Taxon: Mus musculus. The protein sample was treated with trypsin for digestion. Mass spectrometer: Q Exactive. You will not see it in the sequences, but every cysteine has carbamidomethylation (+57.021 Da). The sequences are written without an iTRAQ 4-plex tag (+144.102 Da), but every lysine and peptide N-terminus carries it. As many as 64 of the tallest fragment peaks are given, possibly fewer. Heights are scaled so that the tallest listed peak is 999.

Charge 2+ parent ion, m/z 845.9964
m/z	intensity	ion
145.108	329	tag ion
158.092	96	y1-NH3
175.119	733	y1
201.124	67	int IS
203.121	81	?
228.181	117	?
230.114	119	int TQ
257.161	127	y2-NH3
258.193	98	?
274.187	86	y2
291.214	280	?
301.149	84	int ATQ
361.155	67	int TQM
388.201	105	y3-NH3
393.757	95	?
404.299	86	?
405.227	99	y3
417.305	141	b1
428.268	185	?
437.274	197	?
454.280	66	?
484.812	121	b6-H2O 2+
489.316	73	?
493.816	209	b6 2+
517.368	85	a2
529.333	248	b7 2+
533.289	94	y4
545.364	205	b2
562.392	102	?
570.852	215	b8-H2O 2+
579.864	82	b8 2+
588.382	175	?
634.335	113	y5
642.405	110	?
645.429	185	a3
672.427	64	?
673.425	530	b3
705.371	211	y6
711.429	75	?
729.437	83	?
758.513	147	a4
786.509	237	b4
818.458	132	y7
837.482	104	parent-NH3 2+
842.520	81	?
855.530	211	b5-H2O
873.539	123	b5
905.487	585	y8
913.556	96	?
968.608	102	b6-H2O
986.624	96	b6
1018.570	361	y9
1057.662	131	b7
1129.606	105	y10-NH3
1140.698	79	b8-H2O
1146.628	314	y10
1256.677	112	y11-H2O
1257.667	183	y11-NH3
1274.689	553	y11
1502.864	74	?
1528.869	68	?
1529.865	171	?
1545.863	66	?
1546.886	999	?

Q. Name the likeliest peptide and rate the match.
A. KQQISLATQMVR
Estimated probability: 99%

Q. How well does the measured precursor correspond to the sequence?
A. Since the calculated m/z is 845.9974, the error works out to -1.2 ppm.

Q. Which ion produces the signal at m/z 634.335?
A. For m/z 634.335, the assignment is y5: the last 5 residues (TQMVR), charge 1+.

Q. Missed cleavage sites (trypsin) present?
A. 1 found, after K1.

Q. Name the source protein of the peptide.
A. T-complex protein 1 subunit epsilon (Cct5, P80316), residues 514 to 525.